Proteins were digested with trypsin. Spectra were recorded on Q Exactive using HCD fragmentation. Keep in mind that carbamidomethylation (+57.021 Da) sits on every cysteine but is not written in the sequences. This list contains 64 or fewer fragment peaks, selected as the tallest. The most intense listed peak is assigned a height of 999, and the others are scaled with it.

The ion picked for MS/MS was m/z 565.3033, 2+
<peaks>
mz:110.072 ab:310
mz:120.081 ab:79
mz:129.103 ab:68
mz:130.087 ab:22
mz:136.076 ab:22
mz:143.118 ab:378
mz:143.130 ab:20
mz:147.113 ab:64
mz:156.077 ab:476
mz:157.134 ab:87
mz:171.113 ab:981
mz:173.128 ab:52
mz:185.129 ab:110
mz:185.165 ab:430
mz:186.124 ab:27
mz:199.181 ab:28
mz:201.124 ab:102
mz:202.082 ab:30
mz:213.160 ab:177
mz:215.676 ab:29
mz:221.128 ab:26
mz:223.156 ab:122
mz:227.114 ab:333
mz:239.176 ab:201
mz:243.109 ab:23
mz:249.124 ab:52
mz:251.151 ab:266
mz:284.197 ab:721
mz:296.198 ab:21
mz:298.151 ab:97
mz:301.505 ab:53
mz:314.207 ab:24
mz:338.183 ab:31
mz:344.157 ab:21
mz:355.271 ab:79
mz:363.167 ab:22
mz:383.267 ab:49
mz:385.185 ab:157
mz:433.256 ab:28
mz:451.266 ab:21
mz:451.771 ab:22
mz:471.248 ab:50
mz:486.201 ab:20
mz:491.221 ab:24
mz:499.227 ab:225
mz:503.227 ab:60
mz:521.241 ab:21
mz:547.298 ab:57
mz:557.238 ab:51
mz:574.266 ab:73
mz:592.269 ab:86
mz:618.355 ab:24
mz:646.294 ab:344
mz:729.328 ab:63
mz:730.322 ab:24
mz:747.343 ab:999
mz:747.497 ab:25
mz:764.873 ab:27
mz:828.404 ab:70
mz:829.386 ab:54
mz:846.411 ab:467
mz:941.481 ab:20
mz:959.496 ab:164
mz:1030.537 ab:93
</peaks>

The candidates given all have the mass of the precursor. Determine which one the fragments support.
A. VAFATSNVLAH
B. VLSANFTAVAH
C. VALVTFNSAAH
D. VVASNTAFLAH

The answer is VALVTFNSAAH, option C.

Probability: 99%
Annotation: imm. H (110.072); imm. F (120.081); a2 (143.118); y1 (156.077); internal-AL-CO (157.134); b2 (171.113); internal-VT-CO (173.128); internal-AL (185.129); internal-LV-CO (185.165); internal-VT (201.124); internal-NS (202.082); internal-LV (213.160); internal-TF-CO (221.128); y2 (227.114); internal-TF (249.124); b3 (284.197); internal-LVT-H2O (296.198); y3 (298.151); internal-LVT (314.207); internal-NSAA (344.157); a4 (355.271); internal-TFN (363.167); b4 (383.267); y4 (385.185); y9-H2O 2+ (471.248); y5 (499.227); y6 (646.294); y7-H2O (729.328); y7-NH3 (730.322); y7 (747.343); y8-H2O (828.404); y8-NH3 (829.386); y8 (846.411); y9-H2O (941.481); y9 (959.496); y10 (1030.537)